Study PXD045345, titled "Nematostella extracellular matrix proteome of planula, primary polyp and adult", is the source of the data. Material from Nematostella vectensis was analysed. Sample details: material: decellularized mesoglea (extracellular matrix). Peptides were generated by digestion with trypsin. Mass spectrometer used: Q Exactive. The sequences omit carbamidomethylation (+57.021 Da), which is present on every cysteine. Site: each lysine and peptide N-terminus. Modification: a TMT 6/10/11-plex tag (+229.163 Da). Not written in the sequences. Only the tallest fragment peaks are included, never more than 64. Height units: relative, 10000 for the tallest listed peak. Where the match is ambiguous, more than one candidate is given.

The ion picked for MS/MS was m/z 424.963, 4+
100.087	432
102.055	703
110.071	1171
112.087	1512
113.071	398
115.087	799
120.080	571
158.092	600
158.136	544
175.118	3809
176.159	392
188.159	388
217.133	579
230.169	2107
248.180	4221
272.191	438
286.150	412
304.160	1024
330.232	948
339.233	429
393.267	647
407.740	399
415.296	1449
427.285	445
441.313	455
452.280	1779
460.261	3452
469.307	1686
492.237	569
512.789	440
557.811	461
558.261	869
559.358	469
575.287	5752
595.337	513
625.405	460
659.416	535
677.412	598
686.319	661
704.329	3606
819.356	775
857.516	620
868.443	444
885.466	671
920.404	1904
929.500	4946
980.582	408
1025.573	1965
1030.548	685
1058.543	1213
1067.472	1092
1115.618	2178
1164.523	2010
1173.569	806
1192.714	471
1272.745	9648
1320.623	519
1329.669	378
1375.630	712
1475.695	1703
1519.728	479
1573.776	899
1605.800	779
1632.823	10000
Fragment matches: 175.118 is y1; 304.160 is y2; 460.261 is y3; 575.287 is y4; 704.329 is y5; 819.356 is y6; 920.404 is y7; 1067.472 is y8; 1164.523 is y9; 1320.623 is y10; 158.092 is y1-NH3; 286.150 is y2-H2O; 558.261 is y4-NH3; 686.319 is y5-H2O; 469.307 is b2-CH4SO; 929.500 is b6-CH4SO; 1058.543 is b7-CH4SO; 1173.569 is b8-CH4SO; 1329.669 is b9-CH4SO; 102.055 is E immonium; 112.087 is R-NH3 immonium; 120.080 is F immonium; 230.169 is cleaved tag
Hits: {"M(+15.99)RPFTDEDRER": "99%"}
Modified residues: oxidation on M1
Molecular formula: C67[13C]4H114N21[15N]O24S
Bond coverage: 10 of 10
Source protein: Calcium-transporting ATPase (NEMVEDRAFT_v1g166010, A7S3H9)
Taxon: Nematostella vectensis
Observed mass: 1695.823 Da
Residues whose order the peaks leave open: none